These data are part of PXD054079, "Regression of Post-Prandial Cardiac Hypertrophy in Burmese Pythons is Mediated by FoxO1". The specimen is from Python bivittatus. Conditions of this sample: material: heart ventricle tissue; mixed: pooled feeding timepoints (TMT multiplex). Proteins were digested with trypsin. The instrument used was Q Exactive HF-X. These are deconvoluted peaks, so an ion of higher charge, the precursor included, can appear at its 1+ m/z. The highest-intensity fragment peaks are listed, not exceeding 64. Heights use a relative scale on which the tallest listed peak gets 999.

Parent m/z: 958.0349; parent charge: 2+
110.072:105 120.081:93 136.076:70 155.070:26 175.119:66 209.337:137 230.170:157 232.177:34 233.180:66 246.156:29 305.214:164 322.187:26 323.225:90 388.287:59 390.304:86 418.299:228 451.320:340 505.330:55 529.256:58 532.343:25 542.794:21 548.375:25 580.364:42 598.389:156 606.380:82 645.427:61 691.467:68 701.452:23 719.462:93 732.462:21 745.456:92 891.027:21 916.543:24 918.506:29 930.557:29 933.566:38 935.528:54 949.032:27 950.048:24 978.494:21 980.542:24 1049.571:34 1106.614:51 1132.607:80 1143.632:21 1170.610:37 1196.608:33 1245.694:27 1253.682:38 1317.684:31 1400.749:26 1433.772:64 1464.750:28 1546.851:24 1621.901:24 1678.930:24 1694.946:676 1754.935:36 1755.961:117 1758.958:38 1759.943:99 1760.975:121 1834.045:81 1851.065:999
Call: (+304.21)-LSTIM(+15.99)NW(+3.99)FFK(+304.21) [90%]
Modified residues: a TMTpro tag on the N-terminus, oxidation on M5, oxidation to kynurenine on W7 and a TMTpro tag on K10
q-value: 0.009
Precursor neutral mass: 1914.055 Da
Peak assignments: 120.08 immonium F; 305.21 intact tag; 390.30 a1+; 418.30 b1+; 451.32 y1+; 505.33 b2+; 598.39 y2+; 606.38 b3+; 691.47 a4+; 701.45 b4-H2O+; 719.46 b4+; 745.46 y3+; 916.54 b6-CH4SO+; 918.51 y4-NH3+; 935.53 y4+; 949.03 precursor-H2O++; 980.54 b6+; 1049.57 y5+; 1106.61 b7-CH4SO+; 1132.61 y6-CH4SO+; 1170.61 b7+; 1196.61 y6+; 1245.69 y7-CH4SO+; 1253.68 b8-CH4SO+; 1317.68 b8+; 1400.75 b9-CH4SO+; 1433.77 y9-CH4SO+; 1464.75 b9+